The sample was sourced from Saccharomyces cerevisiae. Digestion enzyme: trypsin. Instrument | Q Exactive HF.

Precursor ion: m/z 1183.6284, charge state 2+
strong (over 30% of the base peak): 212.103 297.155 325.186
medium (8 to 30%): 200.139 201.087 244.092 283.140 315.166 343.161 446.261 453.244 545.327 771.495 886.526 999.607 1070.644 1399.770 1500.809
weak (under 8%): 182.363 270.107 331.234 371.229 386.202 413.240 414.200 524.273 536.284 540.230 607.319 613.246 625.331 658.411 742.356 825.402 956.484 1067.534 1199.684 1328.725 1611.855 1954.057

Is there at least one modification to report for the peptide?
None to report.

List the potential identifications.
EGGVAPNIQTAEEALDLIVDAIK
Confidence: 99%
Next best: none found

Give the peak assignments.
- 244.092: b3
- 283.140: int(APN)
- 315.166: a4
- 325.186: int(PNI)
- 331.234: y3
- 343.161: b4
- 386.202: a5
- 413.240: int(ALDL)
- 414.200: b5
- 446.261: y4
- 453.244: int(PNIQ)
- 545.327: y5
- 625.331: int(PNIQTA)
- 658.411: y6
- 771.495: y7
- 886.526: y8
- 999.607: y9
- 1070.644: y10
- 1199.684: y11
- 1328.725: y12
- 1399.770: y13
- 1500.809: y14
- 1611.855: y15-NH3

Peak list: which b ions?
b3, b4 and b5.

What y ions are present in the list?
y3, y4, y5, y6, y7, y8, y9, y10, y11, y12, y13 and y14.